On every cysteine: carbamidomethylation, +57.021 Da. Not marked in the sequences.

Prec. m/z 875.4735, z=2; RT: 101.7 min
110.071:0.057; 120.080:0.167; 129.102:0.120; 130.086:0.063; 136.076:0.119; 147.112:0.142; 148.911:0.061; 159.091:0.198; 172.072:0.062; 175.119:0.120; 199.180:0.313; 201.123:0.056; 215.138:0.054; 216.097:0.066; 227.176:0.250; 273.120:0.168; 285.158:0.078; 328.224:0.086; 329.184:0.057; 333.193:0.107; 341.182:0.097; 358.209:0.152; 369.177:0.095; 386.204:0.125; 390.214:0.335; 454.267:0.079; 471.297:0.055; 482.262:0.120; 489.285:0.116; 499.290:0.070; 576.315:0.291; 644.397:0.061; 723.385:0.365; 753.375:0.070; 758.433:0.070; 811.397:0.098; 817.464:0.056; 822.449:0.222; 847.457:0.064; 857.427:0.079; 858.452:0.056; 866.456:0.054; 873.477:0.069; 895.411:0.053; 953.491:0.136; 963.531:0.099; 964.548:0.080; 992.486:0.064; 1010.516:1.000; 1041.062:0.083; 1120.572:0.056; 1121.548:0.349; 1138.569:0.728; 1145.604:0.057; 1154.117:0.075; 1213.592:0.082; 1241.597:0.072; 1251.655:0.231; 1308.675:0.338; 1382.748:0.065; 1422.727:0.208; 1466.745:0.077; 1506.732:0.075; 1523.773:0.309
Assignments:
| m/z | ion |
|---|---|
| 147.11 | y1 |
| 333.19 | y2 |
| 390.21 | y3 |
| 489.29 | y4 |
| 576.32 | y5 |
| 723.39 | y6 |
| 822.45 | y7 |
| 953.49 | y8 |
| 1010.52 | y9 |
| 1138.57 | y10 |
| 1251.66 | y11 |
| 1308.68 | y12 |
| 1422.73 | y13 |
| 1523.77 | y14 |
| 227.18 | b2 |
| 328.22 | b3 |
| 499.29 | b5 |
| 129.10 | y1-H2O |
| 130.09 | y1-NH3 |
| 1120.57 | y10-H2O |
| 1121.55 | y10-NH3 |
| 1506.73 | y14-NH3 |
| 753.38 | y14-H2O++ |
| 482.26 | b5-NH3 |
| 199.18 | a2 |
| 172.07 | internal NG |
| 215.14 | internal LT |
| 216.10 | internal TN |
| 273.12 | internal TNG |
| 285.16 | internal NGL |
| 329.18 | internal LTN |
| 386.20 | internal LTNG |
| 120.08 | imm F |
| 159.09 | imm W |
Matches:
* ILTNGLQGMVFSVGWK: secure, 99%
Modifications: none | Formula: C81H128N20O21S | Protein: MC family transporter, putative (TGME49_208790, A0A125YYK4) | Position in protein: 285-300 | Precursor neutral mass: 1748.932 Da

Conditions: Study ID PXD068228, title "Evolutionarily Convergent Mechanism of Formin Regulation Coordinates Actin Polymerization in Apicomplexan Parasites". Origin (species): Toxoplasma gondii ME49. The sample: strain: ME49; extract: in-gel tryptic digest. Digested with trypsin. Recorded on Orbitrap Eclipse.